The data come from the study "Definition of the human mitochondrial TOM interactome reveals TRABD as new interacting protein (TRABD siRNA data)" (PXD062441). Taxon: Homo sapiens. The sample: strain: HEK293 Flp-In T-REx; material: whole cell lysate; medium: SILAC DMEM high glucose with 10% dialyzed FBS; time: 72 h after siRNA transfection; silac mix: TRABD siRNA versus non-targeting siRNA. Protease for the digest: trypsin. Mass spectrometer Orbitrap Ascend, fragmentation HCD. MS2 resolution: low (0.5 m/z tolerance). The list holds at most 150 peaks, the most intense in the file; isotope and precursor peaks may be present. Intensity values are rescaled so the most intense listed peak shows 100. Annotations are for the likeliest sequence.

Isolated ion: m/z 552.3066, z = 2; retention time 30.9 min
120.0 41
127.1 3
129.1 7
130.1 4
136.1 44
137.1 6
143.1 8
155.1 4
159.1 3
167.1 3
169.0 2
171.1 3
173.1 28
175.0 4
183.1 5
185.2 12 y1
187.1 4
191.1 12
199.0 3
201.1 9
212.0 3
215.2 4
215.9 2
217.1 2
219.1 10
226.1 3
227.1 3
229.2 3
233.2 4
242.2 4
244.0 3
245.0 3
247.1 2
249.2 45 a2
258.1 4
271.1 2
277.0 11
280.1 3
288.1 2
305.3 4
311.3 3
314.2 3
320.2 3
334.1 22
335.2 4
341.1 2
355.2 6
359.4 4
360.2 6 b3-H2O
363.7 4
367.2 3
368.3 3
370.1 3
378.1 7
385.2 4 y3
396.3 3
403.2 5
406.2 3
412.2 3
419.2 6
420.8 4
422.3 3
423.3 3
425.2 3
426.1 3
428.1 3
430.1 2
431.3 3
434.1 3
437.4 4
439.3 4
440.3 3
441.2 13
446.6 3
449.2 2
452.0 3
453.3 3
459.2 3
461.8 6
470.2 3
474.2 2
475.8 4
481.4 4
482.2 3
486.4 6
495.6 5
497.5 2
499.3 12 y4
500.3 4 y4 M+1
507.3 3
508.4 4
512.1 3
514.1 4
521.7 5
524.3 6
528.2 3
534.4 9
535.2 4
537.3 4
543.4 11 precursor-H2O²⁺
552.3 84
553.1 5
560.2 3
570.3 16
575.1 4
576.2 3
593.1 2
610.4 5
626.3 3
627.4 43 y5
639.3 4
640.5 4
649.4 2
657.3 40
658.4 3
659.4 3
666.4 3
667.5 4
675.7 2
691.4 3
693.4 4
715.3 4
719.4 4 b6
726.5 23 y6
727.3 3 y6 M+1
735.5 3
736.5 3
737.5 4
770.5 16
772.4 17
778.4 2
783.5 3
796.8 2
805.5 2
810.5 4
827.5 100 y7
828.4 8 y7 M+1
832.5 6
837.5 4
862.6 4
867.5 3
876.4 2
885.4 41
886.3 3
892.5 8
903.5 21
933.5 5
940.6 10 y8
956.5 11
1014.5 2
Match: YLTVQNTVR[Label:13C(6)15N(4)] - high, 99%
Modified residues: a heavy SILAC label on R9 | Molecular formula: C42[13C]6H80N10[15N]4O15 | Theoretical neutral mass: 1102.6010 Da | Error: -2.2 ppm | Matched intensity: 25% | Cleavages seen: 7 of 8 | From protein: Acyl-coenzyme A thioesterase 9, mitochondrial (ACOT9, Q9Y305) | Species: Homo sapiens | Neutral mass: 1102.599 Da